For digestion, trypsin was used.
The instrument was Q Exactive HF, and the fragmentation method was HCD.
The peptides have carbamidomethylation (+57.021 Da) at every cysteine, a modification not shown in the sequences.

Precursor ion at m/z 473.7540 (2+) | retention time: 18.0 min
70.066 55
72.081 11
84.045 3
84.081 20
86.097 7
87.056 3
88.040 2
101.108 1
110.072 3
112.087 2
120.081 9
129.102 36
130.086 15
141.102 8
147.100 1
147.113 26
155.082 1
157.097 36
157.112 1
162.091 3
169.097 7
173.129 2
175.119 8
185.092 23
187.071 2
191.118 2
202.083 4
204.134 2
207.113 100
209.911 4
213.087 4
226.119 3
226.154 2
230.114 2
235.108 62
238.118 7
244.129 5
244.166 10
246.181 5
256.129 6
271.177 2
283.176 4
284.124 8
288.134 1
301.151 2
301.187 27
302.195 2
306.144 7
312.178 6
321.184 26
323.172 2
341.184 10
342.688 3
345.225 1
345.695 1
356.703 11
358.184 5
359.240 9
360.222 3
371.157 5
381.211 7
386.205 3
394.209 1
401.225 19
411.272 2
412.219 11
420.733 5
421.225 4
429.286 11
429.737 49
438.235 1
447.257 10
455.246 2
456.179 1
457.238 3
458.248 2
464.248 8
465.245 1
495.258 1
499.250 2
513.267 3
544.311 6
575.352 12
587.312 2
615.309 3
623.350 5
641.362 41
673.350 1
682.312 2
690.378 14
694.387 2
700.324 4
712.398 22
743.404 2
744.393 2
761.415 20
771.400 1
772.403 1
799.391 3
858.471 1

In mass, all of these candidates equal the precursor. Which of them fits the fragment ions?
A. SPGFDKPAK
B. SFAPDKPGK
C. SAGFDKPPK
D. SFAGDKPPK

SFAPDKPGK, option B. The matched b and y ions number 2 for A, 11 for B, 2 for C and 8 for D.

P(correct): 99%
Labelled peaks:
* 70.066 = imm P
* 84.081 = imm K-NH3
* 88.040 = imm D
* 101.108 = imm K
* 120.081 = imm F
* 129.102 = y1-H2O
* 130.086 = y1-NH3
* 141.102 = int AP-CO
* 147.113 = y1
* 155.082 = int PG
* 169.097 = int AP
* 185.092 = int PD-CO
* 204.134 = y2
* 207.113 = a2
* 213.087 = int PD
* 226.154 = int KP
* 235.108 = b2
* 244.129 = int DK
* 283.176 = y3-H2O
* 284.124 = int APD
* 288.134 = b3-H2O
* 301.187 = y3
* 306.144 = b3
* 312.178 = y6-H2O 2+
* 321.184 = y6 2+
* 341.184 = int PDK
* 356.703 = y7 2+
* 411.272 = y4-H2O
* 412.219 = int APDK
* 429.286 = y4
* 438.235 = int PDKP
* 465.245 = prec-NH3 2+
* 495.258 = int PDKPG
* 544.311 = y5
* 623.350 = y6-H2O
* 641.362 = y6
* 694.387 = y7-H2O
* 712.398 = y7